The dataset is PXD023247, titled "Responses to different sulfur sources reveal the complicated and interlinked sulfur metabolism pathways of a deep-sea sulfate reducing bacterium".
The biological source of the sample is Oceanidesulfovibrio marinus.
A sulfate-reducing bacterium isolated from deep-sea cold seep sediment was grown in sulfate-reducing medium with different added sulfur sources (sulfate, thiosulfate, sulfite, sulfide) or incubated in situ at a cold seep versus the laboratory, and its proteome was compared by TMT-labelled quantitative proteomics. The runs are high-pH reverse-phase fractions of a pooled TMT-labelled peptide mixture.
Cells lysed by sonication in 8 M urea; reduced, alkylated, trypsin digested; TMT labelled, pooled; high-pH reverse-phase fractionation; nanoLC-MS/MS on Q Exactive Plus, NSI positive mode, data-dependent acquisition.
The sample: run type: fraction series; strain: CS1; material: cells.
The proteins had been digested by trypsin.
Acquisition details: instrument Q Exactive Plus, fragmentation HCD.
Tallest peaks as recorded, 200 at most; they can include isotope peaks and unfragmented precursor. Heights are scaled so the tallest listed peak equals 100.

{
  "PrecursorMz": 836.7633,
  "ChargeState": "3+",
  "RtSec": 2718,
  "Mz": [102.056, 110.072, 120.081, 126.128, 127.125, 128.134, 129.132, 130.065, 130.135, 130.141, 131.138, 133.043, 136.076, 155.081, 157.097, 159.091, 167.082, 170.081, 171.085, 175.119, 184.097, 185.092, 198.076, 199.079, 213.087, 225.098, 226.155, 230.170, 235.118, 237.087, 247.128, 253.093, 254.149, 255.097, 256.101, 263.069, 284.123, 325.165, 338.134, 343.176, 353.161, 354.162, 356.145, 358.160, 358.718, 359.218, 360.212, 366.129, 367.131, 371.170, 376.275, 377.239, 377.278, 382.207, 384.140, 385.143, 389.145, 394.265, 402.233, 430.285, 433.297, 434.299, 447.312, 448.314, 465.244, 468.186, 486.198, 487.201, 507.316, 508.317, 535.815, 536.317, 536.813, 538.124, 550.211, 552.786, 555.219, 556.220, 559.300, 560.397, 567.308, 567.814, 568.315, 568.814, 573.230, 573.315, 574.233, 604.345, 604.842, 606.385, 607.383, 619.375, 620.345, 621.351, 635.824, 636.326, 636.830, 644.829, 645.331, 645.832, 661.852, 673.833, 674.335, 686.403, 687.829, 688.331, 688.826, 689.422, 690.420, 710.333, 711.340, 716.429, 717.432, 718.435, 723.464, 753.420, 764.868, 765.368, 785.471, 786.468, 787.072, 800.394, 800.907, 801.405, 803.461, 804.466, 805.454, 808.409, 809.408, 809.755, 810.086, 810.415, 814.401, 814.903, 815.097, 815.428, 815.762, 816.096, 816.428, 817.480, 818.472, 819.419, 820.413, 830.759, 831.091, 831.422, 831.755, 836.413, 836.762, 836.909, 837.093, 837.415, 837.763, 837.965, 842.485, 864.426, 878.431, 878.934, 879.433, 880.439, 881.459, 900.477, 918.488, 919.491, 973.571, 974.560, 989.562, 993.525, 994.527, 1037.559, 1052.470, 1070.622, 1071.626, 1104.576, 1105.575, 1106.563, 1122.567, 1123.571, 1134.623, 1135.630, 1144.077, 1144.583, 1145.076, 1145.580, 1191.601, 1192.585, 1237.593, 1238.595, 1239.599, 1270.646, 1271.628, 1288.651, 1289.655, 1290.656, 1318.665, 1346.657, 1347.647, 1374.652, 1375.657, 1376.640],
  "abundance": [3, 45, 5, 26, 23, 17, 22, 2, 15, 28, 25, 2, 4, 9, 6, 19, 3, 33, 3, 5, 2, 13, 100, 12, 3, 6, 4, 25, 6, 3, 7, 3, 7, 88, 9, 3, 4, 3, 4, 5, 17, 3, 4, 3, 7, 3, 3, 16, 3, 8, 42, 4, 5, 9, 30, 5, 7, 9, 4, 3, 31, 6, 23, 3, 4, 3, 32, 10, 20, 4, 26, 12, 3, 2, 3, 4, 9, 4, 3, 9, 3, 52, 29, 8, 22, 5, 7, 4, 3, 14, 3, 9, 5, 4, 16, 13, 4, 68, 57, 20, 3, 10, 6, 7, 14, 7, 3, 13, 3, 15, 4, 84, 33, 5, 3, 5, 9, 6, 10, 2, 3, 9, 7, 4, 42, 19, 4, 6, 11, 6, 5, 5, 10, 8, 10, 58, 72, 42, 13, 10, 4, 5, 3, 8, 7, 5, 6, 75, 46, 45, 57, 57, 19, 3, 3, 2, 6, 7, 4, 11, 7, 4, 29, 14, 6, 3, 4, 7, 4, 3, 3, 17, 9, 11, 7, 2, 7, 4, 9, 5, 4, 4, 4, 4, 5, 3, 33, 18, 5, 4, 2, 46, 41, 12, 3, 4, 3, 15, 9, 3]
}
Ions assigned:
- E immonium, 102.056
- H immonium, 110.072
- F immonium, 120.081
- reporter ion, 126.128
- reporter ion, 127.125
- reporter ion, 128.134
- reporter ion, 129.132
- reporter ion, 130.135
- reporter ion, 130.141
- reporter ion, 131.138
- W immonium, 159.091
- cleaved tag, 230.170
- internal PGV, 254.149
- internal LED, 358.160
- y1, 376.275
- b1, 377.239
- y1 13C, 377.278
- internal PGVQ, 382.207
- y2, 507.316
- y2 13C, 508.317
- y8-CH4SO^2, 535.815
- y8-CH4SO^2 13C, 536.317
- y8-NH3^2, 559.300
- a2, 567.308
- y8^2, 567.814
- y8^2 13C, 568.315
- y8^2 13C2, 568.814
- y3, 606.385
- y3 13C, 607.383
- b9^2, 687.829
- b9^2 13C, 688.331
- y4-CH4SO, 689.422
- y4-CH4SO 13C, 690.420
- b3, 710.333
- b3 13C, 711.340
- y4, 753.420
- b11^2, 764.868
- b11^2 13C, 765.368
- b4, 809.408
- b4 13C, 810.415
- b12^2, 814.401
- b12^2 13C, 814.903
- parent-CH4SO^3, 815.428
- parent-CH4SO^3 13C, 815.762
- parent-CH4SO^3 13C2, 816.096
- parent-CH4SO^3 13C3, 816.428
- y5-CH4SO, 817.480
- parent-H2O^3, 830.759
- parent-H2O^3 13C, 831.091
- parent-H2O^3 13C2, 831.422
- parent-H2O^3 13C3, 831.755
- parent^3, 836.762
- parent^3 13C, 837.093
- b13^2, 878.431
- b13^2 13C, 878.934
- b13^2 13C2, 879.433
- b5, 880.439
- y7-CH4SO, 973.571
- b6, 993.525
- b6 13C, 994.527
- y7, 1037.559
- y8-CH4SO, 1070.622
- y8-CH4SO 13C, 1071.626
- b7, 1122.567
- b7 13C, 1123.571
- y8, 1134.623
- y8 13C, 1135.630
- b8, 1237.593
- b8 13C, 1238.595
- b8 13C2, 1239.599
- a9, 1346.657
- b9, 1374.652
- b9 13C, 1375.657
Top candidate: [+229.1629]-FW[+31.9898]DVALEDHPGVQM[+15.9949]VMK[+229.1629]
Confidence: 90%
Mods: a TMT 6/10/11-plex tag on the N-terminus, dioxidation on W2, oxidation on M14 and a TMT 6/10/11-plex tag on K17; Chemical formula: C107[13C]8H176N24[15N]2O32S2; Mass error: +3.4 ppm; Matched intensity: 42%; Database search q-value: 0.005; Protein match: sulfate adenylyltransferase (sat, A0A6P1ZKR7); Species: Oceanidesulfovibrio marinus; Observed mass: 2507.268 Da; Stretches of unproven order: W2-D3